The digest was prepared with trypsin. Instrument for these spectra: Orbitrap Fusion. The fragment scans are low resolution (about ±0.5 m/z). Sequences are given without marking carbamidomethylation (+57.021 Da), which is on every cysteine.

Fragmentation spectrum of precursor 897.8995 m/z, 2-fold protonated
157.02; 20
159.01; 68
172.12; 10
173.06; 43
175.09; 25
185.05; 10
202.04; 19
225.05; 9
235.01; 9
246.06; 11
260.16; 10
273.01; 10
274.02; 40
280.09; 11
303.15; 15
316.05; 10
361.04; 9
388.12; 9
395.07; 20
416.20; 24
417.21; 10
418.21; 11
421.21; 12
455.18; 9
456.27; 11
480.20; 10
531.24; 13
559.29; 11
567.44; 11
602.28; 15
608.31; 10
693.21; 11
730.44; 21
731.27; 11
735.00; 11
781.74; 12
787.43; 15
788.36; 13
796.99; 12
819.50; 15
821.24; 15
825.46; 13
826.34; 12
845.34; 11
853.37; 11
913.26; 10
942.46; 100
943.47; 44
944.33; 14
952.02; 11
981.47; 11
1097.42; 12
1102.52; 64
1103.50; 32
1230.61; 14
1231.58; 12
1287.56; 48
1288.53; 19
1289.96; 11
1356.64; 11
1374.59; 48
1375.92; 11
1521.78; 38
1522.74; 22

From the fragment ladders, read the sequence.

The precursor is at m/z 897.8995, its charge is 2+, and its neutral mass is 1793.784 Da.

y ladder (C-terminus first), start = water + proton (19.018):
y1 175.09: +156.07 = R
y2 303.15: +128.06 = K/Q
y3 416.20: +113.05 = L/I
y4 531.24: +115.04 = D
y5 602.28: +71.04 = A
y6 730.44: +128.16 = K/Q
y7 845.34: +114.90 = D
y8 942.46: +97.12 = P
y9 1102.52: +160.06 = C(+57.02)
y10 1230.61: +128.09 = K/Q
y11 1287.56: +56.95 = G
y12 1374.59: +87.03 = S
y13 1521.78: +147.19 = F
Going from the last y ion to the whole peptide (MH+): 273.01 = a mass that would fit C(+57.02) + L/I, or S + W

We read the b series from the N-terminus, starting from a proton (1.007):
b2 274.02: +273.01 = a mass that would fit C(+57.02) + L/I, or S + W
b3 421.21: +147.19 = F
b ion 693.21: +272.00 = residues not identified by this step
b ion 853.37: +160.16 = C(+57.02)

Putting the steps together: [273.01 Da]FSG(K/Q)CPD(K/Q)ADL(K/Q)R. This is not a full sequence. Each L may be isoleucine.

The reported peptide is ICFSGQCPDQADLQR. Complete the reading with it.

The gap of 273.01 is IC[Carbamidomethyl], calculated 273.115.
Peptide mass: 1793.783 Da (calculated).

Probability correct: 99%
Labelled peaks:
- y8, 942.46
- y9, 1102.52
- y11, 1287.56
- y12, 1374.59
- y8 13C, 943.47
- b2, 274.02
- y13, 1521.78
- y9 13C, 1103.50
- y1, 175.09
- y3, 416.20
- y13 13C, 1522.74
- y6, 730.44
- y1-18, 157.02
- y11 13C, 1288.53
- y5, 602.28
- y2, 303.15
- y10, 1230.61
- y4, 531.24
- y10 13C, 1231.58
- b3, 421.21
- b7, 853.37
- y6 13C, 731.27
- a2, 246.06
- y12-18, 1356.64
- y7, 845.34
- b6, 693.21
- a4, 480.20